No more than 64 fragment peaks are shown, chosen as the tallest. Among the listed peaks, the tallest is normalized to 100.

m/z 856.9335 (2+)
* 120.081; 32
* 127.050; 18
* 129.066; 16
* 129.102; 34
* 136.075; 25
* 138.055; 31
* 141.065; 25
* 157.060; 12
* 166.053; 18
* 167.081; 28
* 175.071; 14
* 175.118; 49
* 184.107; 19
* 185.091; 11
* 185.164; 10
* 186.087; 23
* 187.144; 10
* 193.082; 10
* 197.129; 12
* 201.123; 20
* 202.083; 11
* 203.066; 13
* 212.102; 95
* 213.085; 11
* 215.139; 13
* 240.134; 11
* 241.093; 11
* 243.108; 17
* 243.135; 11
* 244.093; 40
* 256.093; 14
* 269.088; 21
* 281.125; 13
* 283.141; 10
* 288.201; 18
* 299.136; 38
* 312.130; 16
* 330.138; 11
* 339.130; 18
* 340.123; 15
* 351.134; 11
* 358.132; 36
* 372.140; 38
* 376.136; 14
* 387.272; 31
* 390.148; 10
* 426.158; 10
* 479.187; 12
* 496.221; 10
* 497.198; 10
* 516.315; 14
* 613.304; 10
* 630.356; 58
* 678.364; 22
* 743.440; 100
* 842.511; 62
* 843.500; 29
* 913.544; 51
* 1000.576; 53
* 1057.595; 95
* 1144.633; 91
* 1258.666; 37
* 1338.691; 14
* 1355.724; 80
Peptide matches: {"GGAGDPNSGSAVLNEVIR": "confident, 99%"}
Modified residues: none; Formula: C70H117N23O27; Calculated mass: 1711.8489 Da; Precursor error: +2.1 ppm; Bond coverage: 15 of 17; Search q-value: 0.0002; Precursor neutral mass: 1711.852 Da; Residues whose order the peaks leave open: G1-A3
Explained peaks: 175.12 = y(1) +R, 288.20 = y(2) +I, 387.27 = y(3) +V, 516.32 = y(4) +E, 630.36 = y(5) +N, 743.44 = y(6) +L, 842.51 = y(7) +V, 913.54 = y(8) +A, 1000.58 = y(9) +S, 1057.60 = y(10) +G, 1144.63 = y(11) +S, 1258.67 = y(12) +N, 1355.72 = y(13) +P, 678.36 = y(13)++, 186.09 = b(3) +GGA, 243.11 = b(4) +G, 358.13 = b(5) +D, 1338.69 = y(13)-NH3, 340.12 = b(5)-H2O, 330.14 = a(5), 129.07 = internal GA, 184.11 = internal PN-CO, 185.09 = internal DP-CO, 202.08 = internal NS, 212.10 = internal PN, 213.09 = internal DP, 244.09 = internal NE, 281.13 = internal PNS-H2O, 299.14 = internal PNS

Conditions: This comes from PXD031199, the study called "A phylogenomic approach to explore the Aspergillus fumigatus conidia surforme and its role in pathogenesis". Sample conditions: material: conidial surface peptides (trypsin shaving); medium: potato dextrose agar. Proteins were proteolysed with trypsin. Acquisition was done on Q Exactive HF.